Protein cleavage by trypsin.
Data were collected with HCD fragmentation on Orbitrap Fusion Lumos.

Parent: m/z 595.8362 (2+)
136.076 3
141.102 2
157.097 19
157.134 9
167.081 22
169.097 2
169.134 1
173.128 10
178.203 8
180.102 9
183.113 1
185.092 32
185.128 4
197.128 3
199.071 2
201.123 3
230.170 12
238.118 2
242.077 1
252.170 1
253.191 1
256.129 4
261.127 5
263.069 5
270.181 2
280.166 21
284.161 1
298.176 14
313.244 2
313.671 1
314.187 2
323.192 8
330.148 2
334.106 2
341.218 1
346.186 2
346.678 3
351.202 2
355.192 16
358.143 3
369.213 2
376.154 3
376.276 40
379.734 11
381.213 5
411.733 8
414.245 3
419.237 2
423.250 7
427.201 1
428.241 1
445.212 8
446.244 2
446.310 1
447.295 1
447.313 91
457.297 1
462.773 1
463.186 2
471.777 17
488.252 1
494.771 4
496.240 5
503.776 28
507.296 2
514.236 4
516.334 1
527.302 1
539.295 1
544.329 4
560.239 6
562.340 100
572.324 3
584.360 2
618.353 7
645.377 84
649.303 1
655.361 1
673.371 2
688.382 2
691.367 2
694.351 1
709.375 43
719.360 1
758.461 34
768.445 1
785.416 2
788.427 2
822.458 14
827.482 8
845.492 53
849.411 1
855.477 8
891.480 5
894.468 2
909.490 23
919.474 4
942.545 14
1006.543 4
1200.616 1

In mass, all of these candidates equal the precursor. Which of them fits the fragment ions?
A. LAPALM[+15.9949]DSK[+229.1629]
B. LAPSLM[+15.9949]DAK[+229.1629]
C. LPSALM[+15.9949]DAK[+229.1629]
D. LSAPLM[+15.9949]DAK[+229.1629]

Selected: B, LAPSLM[+15.9949]DAK[+229.1629]. Matched ions (b and y): 6 for A, 13 for B, 10 for C and 10 for D.

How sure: very strong
Peak identities: [(141.102, "AP-CO internal"), (157.097, "PS-CO internal"), (157.134, "a2"), (167.081, "PS-H2O internal"), (169.097, "AP internal"), (173.128, "SL-CO internal"), (183.113, "SL-H2O internal"), (185.092, "PS internal"), (185.128, "b2"), (201.123, "SL internal"), (230.170, "intact tag"), (238.118, "APS-H2O internal"), (256.129, "APS internal"), (261.127, "LM[+15.9949] internal"), (263.069, "M[+15.9949]D internal"), (280.166, "PSL-H2O internal"), (298.176, "PSL internal"), (323.192, "y4-CH4SO^2"), (334.106, "M[+15.9949]DA internal"), (341.218, "a4"), (346.186, "y4-H2O^2"), (346.678, "y4-NH3^2"), (351.202, "b4-H2O"), (355.192, "y4^2"), (369.213, "b4"), (376.154, "LM[+15.9949]D internal"), (376.276, "y1"), (379.734, "y5-CH4SO^2"), (411.733, "y5^2"), (445.212, "PSLM[+15.9949] internal"), (446.244, "y6-H2O^2"), (447.313, "y2"), (463.186, "SLM[+15.9949]D internal"), (471.777, "y7-CH4SO^2"), (494.771, "y7-H2O^2"), (503.776, "y7^2"), (507.296, "y8-CH4SO^2"), (539.295, "y8^2"), (544.329, "y3-H2O"), (560.239, "PSLM[+15.9949]D internal"), (562.340, "y3"), (645.377, "y4-CH4SO"), (691.367, "y4-H2O"), (709.375, "y4"), (758.461, "y5-CH4SO"), (822.458, "y5"), (845.492, "y6-CH4SO"), (891.480, "y6-H2O"), (909.490, "y6"), (942.545, "y7-CH4SO"), (1006.543, "y7")]